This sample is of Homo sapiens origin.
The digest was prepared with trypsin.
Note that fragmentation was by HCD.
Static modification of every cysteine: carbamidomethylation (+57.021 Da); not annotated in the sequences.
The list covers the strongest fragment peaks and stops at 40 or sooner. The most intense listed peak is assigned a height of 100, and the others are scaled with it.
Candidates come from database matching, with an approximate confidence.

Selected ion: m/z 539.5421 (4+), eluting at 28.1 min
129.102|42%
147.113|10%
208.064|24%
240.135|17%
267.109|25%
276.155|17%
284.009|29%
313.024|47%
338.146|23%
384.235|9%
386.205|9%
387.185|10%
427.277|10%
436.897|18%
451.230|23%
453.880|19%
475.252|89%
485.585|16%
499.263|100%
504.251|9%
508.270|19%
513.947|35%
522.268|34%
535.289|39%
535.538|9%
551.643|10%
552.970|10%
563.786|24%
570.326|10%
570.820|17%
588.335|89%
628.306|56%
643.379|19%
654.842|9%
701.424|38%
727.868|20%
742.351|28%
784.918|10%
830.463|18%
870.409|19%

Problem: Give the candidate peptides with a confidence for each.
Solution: RINDENQKQKAELLAQEK
ID confidence: confident, 99%
Other possibilities: n/a

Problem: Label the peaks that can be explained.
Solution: [(129.102, "y(1)-18"), (147.113, "y(1)"), (276.155, "y(2)"), (384.235, "b(3)"), (386.205, "y(3)-18"), (387.185, "y(3)-17"), (475.252, "y(4)"), (485.585, "b(12)^3+"), (499.263, "b(4)"), (535.289, "p-17^4+"), (535.538, "p-17^4+ 13C"), (552.970, "y(14)^3+"), (563.786, "b(9)^2+"), (570.326, "y(5)-18"), (570.820, "y(10)-17^2+"), (588.335, "y(5)"), (628.306, "b(5)"), (643.379, "y(11)^2+"), (654.842, "b(11)-17^2+"), (701.424, "y(6)"), (727.868, "b(12)^2+"), (742.351, "b(6)"), (830.463, "y(7)"), (870.409, "b(7)")]

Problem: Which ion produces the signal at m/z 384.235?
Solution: The signal at m/z 384.235 corresponds to b(3), namely the first 3 residues (RIN), charge 1+.